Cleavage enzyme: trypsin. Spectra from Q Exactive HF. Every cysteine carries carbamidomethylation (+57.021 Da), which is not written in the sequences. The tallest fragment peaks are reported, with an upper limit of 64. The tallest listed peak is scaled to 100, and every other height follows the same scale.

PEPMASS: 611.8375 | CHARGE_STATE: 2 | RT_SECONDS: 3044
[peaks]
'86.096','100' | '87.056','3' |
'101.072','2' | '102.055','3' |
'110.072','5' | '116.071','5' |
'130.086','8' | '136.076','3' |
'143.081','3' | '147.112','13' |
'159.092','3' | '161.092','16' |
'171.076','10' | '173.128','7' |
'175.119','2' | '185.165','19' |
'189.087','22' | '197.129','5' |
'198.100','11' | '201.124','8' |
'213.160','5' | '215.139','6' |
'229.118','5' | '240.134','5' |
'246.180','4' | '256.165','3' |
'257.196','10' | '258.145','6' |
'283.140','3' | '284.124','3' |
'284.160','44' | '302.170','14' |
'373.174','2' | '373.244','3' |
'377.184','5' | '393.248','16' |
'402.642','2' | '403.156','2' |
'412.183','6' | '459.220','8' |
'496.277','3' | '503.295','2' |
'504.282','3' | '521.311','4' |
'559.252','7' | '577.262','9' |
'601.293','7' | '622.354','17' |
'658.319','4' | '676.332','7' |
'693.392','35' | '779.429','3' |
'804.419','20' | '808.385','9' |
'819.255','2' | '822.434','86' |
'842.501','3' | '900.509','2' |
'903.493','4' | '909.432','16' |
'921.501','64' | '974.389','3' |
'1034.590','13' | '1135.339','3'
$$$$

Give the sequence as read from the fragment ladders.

The 2+ precursor ion, m/z 611.8375, has neutral mass 1221.660 Da.

y series from the C-terminal end, starting value H2O + H+ (19.018):
y1 147.112: +128.094 = K
y2 246.180: +99.068 = V
y3 393.248: +147.068 = F
y4 521.311: +128.063 = Q
y5 622.354: +101.043 = T
y6 693.392: +71.038 = A
y7 822.434: +129.042 = E
y8 921.501: +99.067 = V
y9 1034.590: +113.089 = L/I
Final y -> MH+: 188.08 = a gap consistent with G + M, or S + T

b ions in order from the N-terminus, measured from a proton (1.007):
b2 189.087: +188.080 = a gap consistent with G + M, or S + T
b3 302.170: +113.083 = L/I

What the steps support is <188.080>LVEATQFVK; they leave the rest open. L = Leu or Ile.

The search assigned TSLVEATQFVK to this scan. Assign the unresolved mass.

TS accounts for the 188.080 gap (calc. 188.080).
Its calculated mass is 1221.661 Da, and the precursor gives 1221.660.

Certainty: secure, 99%
What each peak is: 86.096 L/I immonium, 101.072 Q immonium, 102.055 E immonium, 130.086 y1-NH3, 147.112 y1, 161.092 a2, 171.076 b2-H2O, 173.128 internal SL-CO, 185.165 internal LV-CO, 189.087 b2, 201.124 internal SL, 213.160 internal LV, 229.118 internal VE, 246.180 y2, 284.160 b3-H2O, 302.170 b3, 377.184 internal TQF, 393.248 y3, 503.295 y4-H2O, 504.282 y4-NH3, 521.311 y4, 622.354 y5, 693.392 y6, 804.419 y7-H2O, 822.434 y7, 903.493 y8-H2O, 921.501 y8, 1034.590 y9